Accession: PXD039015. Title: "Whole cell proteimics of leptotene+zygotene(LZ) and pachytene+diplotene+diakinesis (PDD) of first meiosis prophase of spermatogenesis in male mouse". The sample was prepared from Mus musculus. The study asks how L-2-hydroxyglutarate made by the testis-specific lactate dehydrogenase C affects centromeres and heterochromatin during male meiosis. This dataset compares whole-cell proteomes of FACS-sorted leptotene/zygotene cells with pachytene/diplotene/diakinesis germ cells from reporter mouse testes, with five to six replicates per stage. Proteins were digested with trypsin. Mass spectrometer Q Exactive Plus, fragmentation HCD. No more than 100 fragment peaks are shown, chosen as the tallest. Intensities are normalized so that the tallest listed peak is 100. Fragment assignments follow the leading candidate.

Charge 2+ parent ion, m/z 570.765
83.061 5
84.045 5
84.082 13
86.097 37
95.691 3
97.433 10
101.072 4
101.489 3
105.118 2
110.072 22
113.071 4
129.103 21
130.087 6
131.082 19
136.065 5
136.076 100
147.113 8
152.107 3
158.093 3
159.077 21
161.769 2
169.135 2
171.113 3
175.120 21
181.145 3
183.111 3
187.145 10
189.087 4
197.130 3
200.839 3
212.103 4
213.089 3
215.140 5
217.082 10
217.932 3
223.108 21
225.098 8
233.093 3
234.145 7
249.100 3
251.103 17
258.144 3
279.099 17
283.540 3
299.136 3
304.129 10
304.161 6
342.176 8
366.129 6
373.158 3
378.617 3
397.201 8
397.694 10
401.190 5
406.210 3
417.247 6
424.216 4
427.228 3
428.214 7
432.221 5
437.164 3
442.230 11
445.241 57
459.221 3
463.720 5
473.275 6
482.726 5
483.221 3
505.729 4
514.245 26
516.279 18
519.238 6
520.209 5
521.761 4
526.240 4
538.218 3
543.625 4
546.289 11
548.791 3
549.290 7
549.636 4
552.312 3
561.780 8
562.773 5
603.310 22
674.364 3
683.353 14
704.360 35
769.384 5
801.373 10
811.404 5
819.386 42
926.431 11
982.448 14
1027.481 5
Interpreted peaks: 147.113 -> y1 +K | 234.145 -> y2 +S | 445.241 -> y4 +PN | 516.279 -> y5 +A | 603.310 -> y6 +S | 704.360 -> y7 +T | 819.386 -> y8 +D | 982.448 -> y9 +Y | 159.077 -> b2 +AS | 437.164 -> b4 +YD | 538.218 -> b5 +T | 129.103 -> y1-H2O | 130.087 -> y1-NH3 | 427.228 -> y4-H2O | 428.214 -> y4-NH3 | 801.373 -> y8-H2O | 401.190 -> y8-H2O++ | 482.726 -> y9-H2O++ | 526.240 -> y10-H2O++ | 304.129 -> b3-H2O | 520.209 -> b5-H2O | 131.082 -> a2 | 189.087 -> int. TS | 212.103 -> int. PN | 217.082 -> int. DT | 223.108 -> int. SY-CO | 233.093 -> int. SY-H2O | 251.103 -> int. SY | 279.099 -> int. YD | 299.136 -> int. PNS | 366.129 -> int. SYD | 84.082 -> imm K-NH3 | 136.076 -> imm Y
Best candidate: ASYDTSAPNSK (99%)
Bonds covered: 8 of 10
From protein: N(6)-adenosine-methyltransferase non-catalytic subunit METTL14 (Mettl14, Q3UIK4)
Protein positions: 53-63
Protein's organism: Mus musculus
Precursor neutral mass: 1139.515 Da
Order not shown by the fragments: A1-S2, P8-N9